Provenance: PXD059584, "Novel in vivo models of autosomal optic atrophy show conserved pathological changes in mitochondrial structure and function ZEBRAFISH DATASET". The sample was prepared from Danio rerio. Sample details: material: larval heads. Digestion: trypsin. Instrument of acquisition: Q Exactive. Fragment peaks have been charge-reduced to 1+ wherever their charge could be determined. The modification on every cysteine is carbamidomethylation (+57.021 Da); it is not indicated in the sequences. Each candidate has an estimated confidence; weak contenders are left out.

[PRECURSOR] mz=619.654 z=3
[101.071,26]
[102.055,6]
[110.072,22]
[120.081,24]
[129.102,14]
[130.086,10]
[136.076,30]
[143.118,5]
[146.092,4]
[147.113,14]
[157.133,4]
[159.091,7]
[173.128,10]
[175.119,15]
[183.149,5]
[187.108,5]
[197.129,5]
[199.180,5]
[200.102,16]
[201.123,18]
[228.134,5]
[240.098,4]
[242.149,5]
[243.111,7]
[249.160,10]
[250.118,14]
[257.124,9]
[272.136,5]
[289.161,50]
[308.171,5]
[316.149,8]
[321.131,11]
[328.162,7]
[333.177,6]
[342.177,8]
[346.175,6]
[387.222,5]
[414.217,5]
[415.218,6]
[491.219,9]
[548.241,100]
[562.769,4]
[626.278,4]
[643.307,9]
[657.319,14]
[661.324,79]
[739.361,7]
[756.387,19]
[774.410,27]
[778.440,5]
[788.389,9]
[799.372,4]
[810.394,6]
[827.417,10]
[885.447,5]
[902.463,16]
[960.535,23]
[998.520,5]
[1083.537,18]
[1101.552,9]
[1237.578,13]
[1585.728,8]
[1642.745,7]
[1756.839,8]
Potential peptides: {"ISDVNQVAQQLLGSDNR": "99%"}
Chemical formula: C76H129N25O29
Calculated mass: 1855.9388 Da
Observed mass: 1855.940 Da
Order taken from the database: I1-S2, N5-Q6, S14-D15
Peak assignments: 175.119 y1, 289.161 y2, 491.219 y4, 548.241 y5, 661.324 y6, 774.410 y7, 902.463 y8, 201.123 b2, 316.149 b3, 415.218 b4, 657.319 b6, 756.387 b7, 827.417 b8, 1083.537 b10, 272.136 y2-NH3, 885.447 y8-NH3, 739.361 b7-NH3, 810.394 b8-NH3, 173.128 a2, 387.222 a4, 200.102 int AQ, 228.134 int QV, 242.149 int QL, 257.124 int QQ, 328.162 int AQQ, 342.177 int VNQ, 101.071 imm(Q)